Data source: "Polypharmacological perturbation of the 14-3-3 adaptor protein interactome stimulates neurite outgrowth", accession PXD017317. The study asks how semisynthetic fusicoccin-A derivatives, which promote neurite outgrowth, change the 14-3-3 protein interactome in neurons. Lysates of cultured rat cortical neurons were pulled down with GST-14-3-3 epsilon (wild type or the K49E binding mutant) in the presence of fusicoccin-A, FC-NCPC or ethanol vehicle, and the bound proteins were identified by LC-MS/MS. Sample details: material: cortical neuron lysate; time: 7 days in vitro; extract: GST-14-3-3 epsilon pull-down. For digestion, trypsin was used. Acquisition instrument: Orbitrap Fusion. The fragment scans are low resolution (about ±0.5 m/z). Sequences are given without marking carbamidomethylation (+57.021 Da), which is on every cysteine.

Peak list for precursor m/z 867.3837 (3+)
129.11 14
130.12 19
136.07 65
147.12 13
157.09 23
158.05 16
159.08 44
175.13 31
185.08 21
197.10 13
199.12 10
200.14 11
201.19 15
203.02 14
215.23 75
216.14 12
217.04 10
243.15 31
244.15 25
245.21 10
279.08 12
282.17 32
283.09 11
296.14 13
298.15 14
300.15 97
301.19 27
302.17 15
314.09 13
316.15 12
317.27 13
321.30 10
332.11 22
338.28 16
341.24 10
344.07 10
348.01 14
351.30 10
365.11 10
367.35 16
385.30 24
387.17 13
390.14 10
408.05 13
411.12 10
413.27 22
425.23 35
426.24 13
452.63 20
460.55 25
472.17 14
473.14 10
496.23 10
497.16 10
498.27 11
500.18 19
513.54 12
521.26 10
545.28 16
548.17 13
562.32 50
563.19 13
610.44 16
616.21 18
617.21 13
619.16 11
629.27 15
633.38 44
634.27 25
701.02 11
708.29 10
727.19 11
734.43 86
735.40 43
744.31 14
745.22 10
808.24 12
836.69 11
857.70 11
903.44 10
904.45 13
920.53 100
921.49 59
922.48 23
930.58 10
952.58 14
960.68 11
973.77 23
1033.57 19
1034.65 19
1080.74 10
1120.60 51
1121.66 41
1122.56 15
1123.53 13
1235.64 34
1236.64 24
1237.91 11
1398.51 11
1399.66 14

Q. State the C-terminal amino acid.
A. R = arginine.

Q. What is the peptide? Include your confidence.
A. LEPSDLSEDSEYDSLWTAHSYR
Confidence: 99%

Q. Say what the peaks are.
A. y7 920.53; y6 734.43; a2 215.23; immonium Y 136.07; y7 13C 921.49; y9 1120.60; y4 562.32; y5 633.38; immonium W 159.08; y6 13C 735.40; y9 13C 1121.66; y3 425.23; y10 1235.64; b2 243.15; y1 175.13; y10 13C 1236.64; y16++ 973.77; y8 1033.57; y4-NH3 545.28; y2 338.28; y3 13C 426.24; y4 13C 563.19; y5++ 317.27; y13++ 808.24; y7-NH3 903.44

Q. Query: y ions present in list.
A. y1, y2, y3, y4, y5, y6, y7, y8, y9, y10, y13 and y16.

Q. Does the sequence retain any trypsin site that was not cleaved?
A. Zero.

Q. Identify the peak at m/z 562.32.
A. What appears at m/z 562.32 is y4, namely the last 4 residues (HSYR), charge 1+.

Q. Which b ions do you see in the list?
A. b2.